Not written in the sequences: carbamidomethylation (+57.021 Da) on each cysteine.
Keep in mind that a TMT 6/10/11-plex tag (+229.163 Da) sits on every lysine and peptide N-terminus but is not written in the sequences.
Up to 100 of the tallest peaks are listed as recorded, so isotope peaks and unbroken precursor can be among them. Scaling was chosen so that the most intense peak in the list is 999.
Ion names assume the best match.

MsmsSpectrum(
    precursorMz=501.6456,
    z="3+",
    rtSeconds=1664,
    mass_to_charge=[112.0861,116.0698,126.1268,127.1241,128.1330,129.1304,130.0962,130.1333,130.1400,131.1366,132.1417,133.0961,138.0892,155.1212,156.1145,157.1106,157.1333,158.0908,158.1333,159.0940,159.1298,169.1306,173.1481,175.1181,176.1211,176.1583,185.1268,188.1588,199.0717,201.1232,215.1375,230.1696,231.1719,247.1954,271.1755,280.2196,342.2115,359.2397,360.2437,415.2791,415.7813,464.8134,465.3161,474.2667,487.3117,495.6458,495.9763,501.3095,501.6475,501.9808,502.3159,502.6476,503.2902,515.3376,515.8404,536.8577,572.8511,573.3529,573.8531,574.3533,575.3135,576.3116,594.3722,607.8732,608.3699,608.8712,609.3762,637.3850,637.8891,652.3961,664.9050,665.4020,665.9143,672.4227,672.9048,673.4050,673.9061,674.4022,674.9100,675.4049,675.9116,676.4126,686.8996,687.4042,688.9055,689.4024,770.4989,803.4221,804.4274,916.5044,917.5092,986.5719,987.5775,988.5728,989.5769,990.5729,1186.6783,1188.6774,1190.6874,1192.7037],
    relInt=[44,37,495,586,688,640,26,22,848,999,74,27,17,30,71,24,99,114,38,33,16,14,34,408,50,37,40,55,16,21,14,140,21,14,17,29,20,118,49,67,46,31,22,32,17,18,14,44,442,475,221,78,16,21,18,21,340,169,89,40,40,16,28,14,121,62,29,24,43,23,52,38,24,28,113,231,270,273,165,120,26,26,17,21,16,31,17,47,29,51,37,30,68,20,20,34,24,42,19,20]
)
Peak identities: R-17 immonium 112.0861, reporter ion 126.1268, reporter ion 127.1241, reporter ion 128.1330, reporter ion 129.1304, reporter ion 130.1333, reporter ion 130.1400, reporter ion 131.1366, reporter ion 13C 132.1417, y1-17 158.0908, y1-17 13C 159.0940, y1 175.1181, y1 13C 176.1211, intact tag 230.1696, intact tag 13C 231.1719, y2-17 271.1755, y3-17 342.2115, y3 359.2397, y3 13C 360.2437, b3^2 415.2791, b3^2 13C 415.7813, b4^2 464.8134, b4^2 13C 465.3161, y4 474.2667, parent-18^3 495.6458, parent-18^3 13C 495.9763, parent^3 501.6475, parent^3 13C 501.9808, parent^3 13C2 502.3159, parent^3 13C3 502.6476, b5^2 515.3376, b5^2 13C 515.8404, b6^2 572.8511, b6^2 13C 573.3529, b6^2 13C2 573.8531, b6^2 13C3 574.3533, y5 575.3135, y5 13C 576.3116, b7^2 608.3699, b7^2 13C 608.8712, b7^2 13C2 609.3762, b8^2 664.9050, b8^2 13C 665.4020, y7 803.4221, y7 13C 804.4274, y8 916.5044, y8 13C 917.5092
Peptide: KLEVTDAIR, confident
Modifications: only the fixed ones
Elemental formula: C61[13C]8H121N15[15N]2O19
Error: -5.6 ppm
Explained intensity: 76%
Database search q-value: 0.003
Precursor neutral mass: 1501.915 Da
Stretches of unproven order: none

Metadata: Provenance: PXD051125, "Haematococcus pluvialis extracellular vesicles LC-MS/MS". EVs isolated from culture medium; proteins extracted with an exosome protein kit, reduced with DTT, alkylated with iodoacetamide, trypsin digested, C18 desalted, TMT labelled, HPLC fractionated, LC-MS/MS, MaxQuant. Recorded for this sample: organism: Haematococcus pluvialis; material: extracellular vesicles from culture medium; treatment: high light (350 µmol/m2/s) and sodium acetate (45 mM) stress; extract: exosome protein extraction kit, tryptic peptides; method: TMT labelling, HPLC fractionation, LC-MS/MS. The proteins were cleaved with trypsin.